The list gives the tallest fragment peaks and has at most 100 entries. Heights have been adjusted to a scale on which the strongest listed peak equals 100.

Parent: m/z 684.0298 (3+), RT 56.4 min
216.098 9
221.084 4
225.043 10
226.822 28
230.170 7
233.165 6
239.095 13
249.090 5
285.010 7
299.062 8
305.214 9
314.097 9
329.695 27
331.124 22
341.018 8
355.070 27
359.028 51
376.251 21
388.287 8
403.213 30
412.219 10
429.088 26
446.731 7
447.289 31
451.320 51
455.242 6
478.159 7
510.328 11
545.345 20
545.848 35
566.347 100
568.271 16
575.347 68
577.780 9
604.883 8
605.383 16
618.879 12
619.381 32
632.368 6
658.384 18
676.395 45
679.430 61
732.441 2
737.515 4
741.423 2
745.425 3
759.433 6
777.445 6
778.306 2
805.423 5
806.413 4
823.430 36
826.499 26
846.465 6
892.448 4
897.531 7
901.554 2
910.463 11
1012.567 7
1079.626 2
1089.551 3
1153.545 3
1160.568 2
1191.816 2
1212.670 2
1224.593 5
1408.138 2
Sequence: [TMTpro]-AAQTM[Oxidation]SQDAFIDK[TMTpro] (firm)
Error: -1.1 ppm
Explained intensity: 53%
Backbone bonds with an ion: 12 of 12
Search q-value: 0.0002
Protein: Uncharacterized protein (Bd2932, Q6MJ51)
Protein's organism: Bdellovibrio bacteriovorus
Precursor neutral mass: 2049.068 Da
Residues whose order the peaks leave open: none
Assignments: [(451.320, "y1+"), (566.347, "y2+"), (679.430, "y3+"), (826.499, "y4+"), (897.531, "y5+"), (1012.567, "y6+"), (376.251, "b1+"), (447.289, "b2+"), (575.347, "b3+"), (676.395, "b4+"), (823.430, "b5+"), (910.463, "b6+"), (1153.545, "b8+"), (1224.593, "b9+"), (658.384, "b4-H2O+"), (759.433, "b5-CH4SO+"), (805.423, "b5-H2O+"), (846.465, "b6-CH4SO+"), (892.448, "b6-H2O+"), (1089.551, "b8-CH4SO+"), (216.098, "internal SQ"), (249.090, "internal TM[Oxidation]"), (331.124, "internal SQD"), (478.159, "internal M[Oxidation]SQD"), (305.214, "cleaved tag")]

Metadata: The sample is from Bdellovibrio bacteriovorus HD100. Experimental condition: strain: HD100 and K-12 MG1655; material: cell pellet; genotype: wild type; medium: Ca/HEPES buffer. The enzyme used for digestion was trypsin. The data come from Orbitrap Fusion Lumos.